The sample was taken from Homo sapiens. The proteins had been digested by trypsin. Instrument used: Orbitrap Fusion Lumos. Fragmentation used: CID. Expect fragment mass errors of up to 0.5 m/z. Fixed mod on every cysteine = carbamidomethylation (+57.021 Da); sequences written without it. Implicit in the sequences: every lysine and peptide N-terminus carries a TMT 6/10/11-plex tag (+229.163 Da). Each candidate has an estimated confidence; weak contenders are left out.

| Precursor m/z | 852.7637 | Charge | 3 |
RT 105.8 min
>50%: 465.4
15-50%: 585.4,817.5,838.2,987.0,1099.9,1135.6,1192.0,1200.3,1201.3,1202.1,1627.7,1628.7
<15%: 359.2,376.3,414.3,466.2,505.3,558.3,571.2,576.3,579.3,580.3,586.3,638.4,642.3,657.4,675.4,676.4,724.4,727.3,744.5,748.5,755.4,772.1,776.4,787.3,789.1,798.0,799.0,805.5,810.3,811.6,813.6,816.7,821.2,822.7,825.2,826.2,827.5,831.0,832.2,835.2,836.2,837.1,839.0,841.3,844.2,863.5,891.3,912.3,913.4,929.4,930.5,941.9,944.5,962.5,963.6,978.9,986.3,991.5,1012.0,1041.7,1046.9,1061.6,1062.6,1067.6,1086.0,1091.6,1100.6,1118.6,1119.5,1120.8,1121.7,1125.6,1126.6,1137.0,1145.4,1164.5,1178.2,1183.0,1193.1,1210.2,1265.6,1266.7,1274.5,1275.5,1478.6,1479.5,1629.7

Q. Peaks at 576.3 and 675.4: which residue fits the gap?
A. Taking the difference yields 99.1, in agreement with valine (V), residue mass 99.1.

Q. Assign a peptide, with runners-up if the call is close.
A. SGTTVTSVVGFSCDGMRPEAIR, 99%

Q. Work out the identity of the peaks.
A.
m/z 359.2: y3
m/z 585.4: y5
m/z 929.4: y8
m/z 465.4: y8++
m/z 798.0: y14++
m/z 941.9: y17++
m/z 991.5: y18++
m/z 1041.7: y19++
m/z 1120.8: y21++
m/z 576.3: b4
m/z 675.4: b5
m/z 776.4: b6
m/z 863.5: b7
m/z 962.5: b8
m/z 1061.6: b9
m/z 1118.6: b10
m/z 1265.6: b11
m/z 1627.7: b14
m/z 987.0: b17++
m/z 1099.9: b19++
m/z 1192.0: b21++
m/z 558.3: b4-H2O
m/z 657.4: b5-H2O
m/z 944.5: b8-H2O
m/z 1100.6: b10-H2O
m/z 1183.0: b21-H2O++ or b21-NH3++
m/z 586.3: y5 M+1
m/z 676.4: b5 M+1
m/z 963.6: b8 M+1
m/z 1119.5: b10 M+1
m/z 1266.7: b11 M+1

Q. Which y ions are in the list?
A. y3, y5, y8, y14, y17, y18, y19 and y21.

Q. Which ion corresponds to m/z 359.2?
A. That's y3 at m/z 359.2, in other words the last 3 residues (AIR), charge 1+.